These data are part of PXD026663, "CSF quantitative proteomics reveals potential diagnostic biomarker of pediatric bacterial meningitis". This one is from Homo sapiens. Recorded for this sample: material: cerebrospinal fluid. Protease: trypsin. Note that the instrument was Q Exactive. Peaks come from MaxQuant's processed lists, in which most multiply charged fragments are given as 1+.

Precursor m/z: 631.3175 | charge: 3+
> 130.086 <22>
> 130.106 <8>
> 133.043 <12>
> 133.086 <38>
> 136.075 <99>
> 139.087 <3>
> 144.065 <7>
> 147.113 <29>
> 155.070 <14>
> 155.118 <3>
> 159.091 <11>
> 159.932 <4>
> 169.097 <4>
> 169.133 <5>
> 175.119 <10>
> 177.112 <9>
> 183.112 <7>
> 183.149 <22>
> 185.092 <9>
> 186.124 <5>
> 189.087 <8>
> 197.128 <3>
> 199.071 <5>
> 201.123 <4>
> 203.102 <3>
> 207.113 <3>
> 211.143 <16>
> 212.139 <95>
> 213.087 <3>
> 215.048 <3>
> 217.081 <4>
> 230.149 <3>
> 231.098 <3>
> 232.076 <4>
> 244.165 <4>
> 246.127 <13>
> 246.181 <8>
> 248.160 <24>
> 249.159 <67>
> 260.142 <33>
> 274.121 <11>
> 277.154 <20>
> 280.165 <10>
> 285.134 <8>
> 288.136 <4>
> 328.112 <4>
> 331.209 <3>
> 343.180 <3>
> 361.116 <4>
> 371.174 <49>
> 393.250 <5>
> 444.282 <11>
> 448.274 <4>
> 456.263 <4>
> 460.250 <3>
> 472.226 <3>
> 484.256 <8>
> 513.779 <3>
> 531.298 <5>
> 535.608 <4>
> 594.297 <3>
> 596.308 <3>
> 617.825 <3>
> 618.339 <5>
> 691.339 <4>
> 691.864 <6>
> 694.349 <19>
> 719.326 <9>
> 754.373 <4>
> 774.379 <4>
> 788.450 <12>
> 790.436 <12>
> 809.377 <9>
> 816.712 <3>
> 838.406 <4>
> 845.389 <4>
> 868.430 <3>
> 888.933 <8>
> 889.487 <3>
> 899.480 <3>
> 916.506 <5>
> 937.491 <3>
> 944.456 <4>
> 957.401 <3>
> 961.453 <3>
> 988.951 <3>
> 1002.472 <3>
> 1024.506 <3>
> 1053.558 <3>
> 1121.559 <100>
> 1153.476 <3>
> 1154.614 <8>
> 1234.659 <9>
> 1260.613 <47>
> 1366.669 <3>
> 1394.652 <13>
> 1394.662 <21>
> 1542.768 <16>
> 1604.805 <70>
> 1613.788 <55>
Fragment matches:
* 175.119 = y1 +R
* 331.209 = y3 +VG
* 460.250 = y4 +E
* 531.298 = y5 +A
* 694.349 = y6 +Y
* 809.377 = y7 +D
* 937.491 = y8 +K
* 1024.506 = y9 +S
* 1121.559 = y10 +P
* 1234.659 = y11 +L
* 617.825 = y11^2+
* 1394.662 = y12 +C(+57.02)
* 754.373 = y13^2+ +I
* 1604.805 = y14 +P
* 535.608 = y14^3+
* 288.136 = b2 +(+57.02)-VM
* 868.430 = b7
* 260.142 = a2
* 371.174 = internal PIC(+57.02)
* 484.256 = internal PIC(+57.02)L
* 133.043 = C(cam) immonium
* 136.075 = Y immonium
Putative IDs:
  (+57.02)-VMPIC(+57.02)LPSKDYAEVGR (moderate, 65%)
  VM(+57.02)PIC(+57.02)LPSKDYAEVGR (very low, 5%)
  another sequence or form (very low, 30%)
Localization is not certain.